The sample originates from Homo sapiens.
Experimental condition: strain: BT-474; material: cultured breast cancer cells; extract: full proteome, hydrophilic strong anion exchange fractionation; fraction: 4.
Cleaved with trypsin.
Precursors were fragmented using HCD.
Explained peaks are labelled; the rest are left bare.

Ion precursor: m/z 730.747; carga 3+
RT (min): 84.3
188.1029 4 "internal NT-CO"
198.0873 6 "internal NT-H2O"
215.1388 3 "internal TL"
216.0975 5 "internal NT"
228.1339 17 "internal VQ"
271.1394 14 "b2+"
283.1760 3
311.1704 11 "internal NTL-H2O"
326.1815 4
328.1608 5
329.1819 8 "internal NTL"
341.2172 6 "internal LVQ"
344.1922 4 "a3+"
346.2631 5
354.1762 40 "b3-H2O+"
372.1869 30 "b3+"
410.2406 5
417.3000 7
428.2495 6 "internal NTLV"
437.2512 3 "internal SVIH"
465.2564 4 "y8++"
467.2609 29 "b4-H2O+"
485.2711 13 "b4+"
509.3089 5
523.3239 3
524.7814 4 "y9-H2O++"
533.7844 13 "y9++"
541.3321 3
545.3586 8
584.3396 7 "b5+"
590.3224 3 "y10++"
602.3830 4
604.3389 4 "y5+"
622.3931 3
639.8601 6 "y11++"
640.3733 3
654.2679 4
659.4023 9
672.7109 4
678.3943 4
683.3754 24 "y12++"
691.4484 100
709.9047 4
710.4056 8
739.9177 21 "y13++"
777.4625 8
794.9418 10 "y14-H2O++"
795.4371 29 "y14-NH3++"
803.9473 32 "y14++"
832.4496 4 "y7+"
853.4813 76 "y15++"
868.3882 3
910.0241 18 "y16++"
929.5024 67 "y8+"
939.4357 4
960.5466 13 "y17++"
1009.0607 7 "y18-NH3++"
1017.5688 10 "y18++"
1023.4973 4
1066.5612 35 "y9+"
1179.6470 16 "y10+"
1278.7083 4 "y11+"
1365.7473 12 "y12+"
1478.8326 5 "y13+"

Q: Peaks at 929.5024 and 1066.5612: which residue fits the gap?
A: Observed 137.0588, residue mass 137.0589, matched to histidine (H).

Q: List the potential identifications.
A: [Carbamyl]-LNTLVQISVIHPVEQSLTR
Assignment confidence: secure, 99%
Competing matches: none

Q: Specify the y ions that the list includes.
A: y5, y7, y8, y9, y10, y11, y12, y13, y14, y15, y16, y17 and y18.

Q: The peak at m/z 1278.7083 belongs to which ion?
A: Identity of m/z 1278.7083: y11+ - the last 11 residues (VIHPVEQSLTR), charge 1+.

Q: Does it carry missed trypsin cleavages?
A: It has none.

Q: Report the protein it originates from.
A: Inositol polyphosphate 4-phosphatase type II (INPP4B, O15327), residues 59 to 77.